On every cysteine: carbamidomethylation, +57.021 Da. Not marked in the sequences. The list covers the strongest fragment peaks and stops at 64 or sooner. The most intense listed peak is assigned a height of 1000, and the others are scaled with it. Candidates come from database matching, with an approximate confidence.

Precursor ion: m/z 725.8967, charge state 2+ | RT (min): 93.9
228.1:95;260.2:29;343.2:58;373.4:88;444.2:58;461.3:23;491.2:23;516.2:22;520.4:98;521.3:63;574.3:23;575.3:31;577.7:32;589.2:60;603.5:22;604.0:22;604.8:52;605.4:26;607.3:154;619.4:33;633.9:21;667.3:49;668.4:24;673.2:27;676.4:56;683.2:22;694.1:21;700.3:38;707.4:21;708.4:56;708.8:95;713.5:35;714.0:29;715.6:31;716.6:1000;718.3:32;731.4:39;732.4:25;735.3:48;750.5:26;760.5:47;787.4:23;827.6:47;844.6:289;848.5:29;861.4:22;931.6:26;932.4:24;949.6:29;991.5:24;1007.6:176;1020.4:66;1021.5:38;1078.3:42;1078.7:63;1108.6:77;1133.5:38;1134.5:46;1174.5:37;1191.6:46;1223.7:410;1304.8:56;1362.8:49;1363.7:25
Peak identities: 716.6 = y6, 1223.7 = y10, 844.6 = y7, 1007.6 = y8, 607.3 = b5, 520.4 = y4, 228.1 = b2, 373.4 = y3, 1108.6 = y9, 1078.7 = b9, 444.2 = b4, 343.2 = b3, 1304.8 = b11, 676.4 = y11^2, 735.3 = b6, 827.6 = y7-NH3, 1191.6 = b10, 619.4 = y5, 718.3 = b6-NH3, 260.2 = y2, 931.6 = b8, 707.4 = a6
Ranked matches:
1. VQDTYQPVFLLK | secure
Chemical formula: C69H107N15O19
Matched intensity: 67%
Bonds covered: 11 of 11
Protein match: Amine oxidase (AB1Y20_006570, A0AB34J111)
Protein positions: 283-294
Taxon: Prymnesium parvum
Stretches of unproven order: none

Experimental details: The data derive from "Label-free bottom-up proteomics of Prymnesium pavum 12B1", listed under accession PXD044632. Species sampled: Prymnesium parvum. Conditions of this sample: strain: 12B1; material: lyophilized cell pellet; extract: tryptic peptides (urea/SDS lysate). Proteins were digested with trypsin. Instrument and fragmentation method: Orbitrap Fusion, CID. Fragment masses are of low resolution, good to about 0.5 m/z.